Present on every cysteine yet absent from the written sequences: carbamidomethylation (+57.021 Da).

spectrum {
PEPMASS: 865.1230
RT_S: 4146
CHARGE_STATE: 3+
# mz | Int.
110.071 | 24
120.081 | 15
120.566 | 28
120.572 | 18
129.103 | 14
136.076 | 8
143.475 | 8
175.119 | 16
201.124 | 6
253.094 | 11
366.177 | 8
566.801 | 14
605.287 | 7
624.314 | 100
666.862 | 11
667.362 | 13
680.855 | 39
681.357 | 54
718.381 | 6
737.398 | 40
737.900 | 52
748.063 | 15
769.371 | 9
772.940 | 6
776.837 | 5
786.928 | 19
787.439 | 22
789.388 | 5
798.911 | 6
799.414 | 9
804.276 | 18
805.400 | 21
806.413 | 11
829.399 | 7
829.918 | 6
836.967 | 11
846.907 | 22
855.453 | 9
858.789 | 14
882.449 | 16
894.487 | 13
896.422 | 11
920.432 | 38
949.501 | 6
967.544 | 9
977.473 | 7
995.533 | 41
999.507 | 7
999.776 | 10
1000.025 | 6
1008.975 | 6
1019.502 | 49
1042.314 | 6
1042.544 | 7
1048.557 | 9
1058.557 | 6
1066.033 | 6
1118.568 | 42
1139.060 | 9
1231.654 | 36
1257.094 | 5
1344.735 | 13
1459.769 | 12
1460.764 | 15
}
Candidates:
- [Dimethyl]-REFYFLIHDILVVDSLEEATR 0.85
PTMs: dimethylation on the N-terminus
Theoretical neutral mass: 2592.3588 Da
Bond coverage: 13 of 20
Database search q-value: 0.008
Protein: Chromosome condensation protein dpy-27 (dpy-27, P48996)
Position in protein: 715-735
Organism: Caenorhabditis elegans
Order not fixed by the main ion series: R1-Y4, F5-L6, E17-T20
Labelled peaks:
mz,ion
110.071,immonium H
120.081,immonium F
136.076,immonium Y
175.119,y1+
366.177,internal IHD
605.287,y5+
624.314,b4+
718.381,y6+
798.911,y14++
799.414,y14++ iso1
805.400,y7+
855.453,y15++
920.432,y8+
1019.502,y9+
1058.557,y18-NH3++
1118.568,y10+
1231.654,y11+
1344.735,y12+
1459.769,y13+
1460.764,y13+ iso1

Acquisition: Sampled organism(s): Caenorhabditis elegans. Protein cleavage by trypsin. Instrument | Orbitrap Ascend.